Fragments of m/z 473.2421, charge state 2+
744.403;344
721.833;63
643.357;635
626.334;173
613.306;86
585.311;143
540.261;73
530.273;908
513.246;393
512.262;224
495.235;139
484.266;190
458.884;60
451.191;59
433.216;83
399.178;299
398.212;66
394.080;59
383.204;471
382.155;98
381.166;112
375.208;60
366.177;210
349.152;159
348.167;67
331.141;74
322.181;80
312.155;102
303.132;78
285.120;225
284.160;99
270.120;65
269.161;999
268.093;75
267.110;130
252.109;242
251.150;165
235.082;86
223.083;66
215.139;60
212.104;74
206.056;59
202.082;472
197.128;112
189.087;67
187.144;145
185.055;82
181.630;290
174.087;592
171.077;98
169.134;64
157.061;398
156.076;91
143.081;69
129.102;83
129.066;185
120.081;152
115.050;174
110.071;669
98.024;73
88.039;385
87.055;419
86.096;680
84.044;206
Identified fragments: 269.16: y2; 383.20: y3; 530.27: y4; 643.36: y5; 322.18: y5²⁺; 744.40: y6; 202.08: b2; 303.13: b3; 251.15: y2-H2O; 366.18: y3-NH3; 512.26: y4-H2O; 513.25: y4-NH3; 626.33: y5-NH3; 185.06: b2-NH3; 285.12: b3-H2O; 87.06: a1; 174.09: a2; 171.08: internal ST-H2O; 187.14: internal TL-CO; 189.09: internal ST; 197.13: internal TL-H2O; 215.14: internal TL; 252.11: internal NH; 399.18: internal FNH; 86.10: Imm-L/I; 110.07: Imm-H; 120.08: Imm-F
Matches:
* NSTLFNHL [98%]
Monoisotopic mass: 944.4716 Da
Mass error: -2.0 ppm
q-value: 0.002
Measured neutral mass: 944.470 Da
Specificity: one end was not made by the enzyme
Order taken from the database: N1-S2, H7-L8

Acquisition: The sample was prepared from Arabidopsis thaliana. The sample: genotype: DCS2 overexpression (YFP tag); treatment: immunoprecipitation bait DCS2 (YFP tag). The digest was prepared with trypsin. Instrument: Orbitrap Fusion; fragmentation: HCD.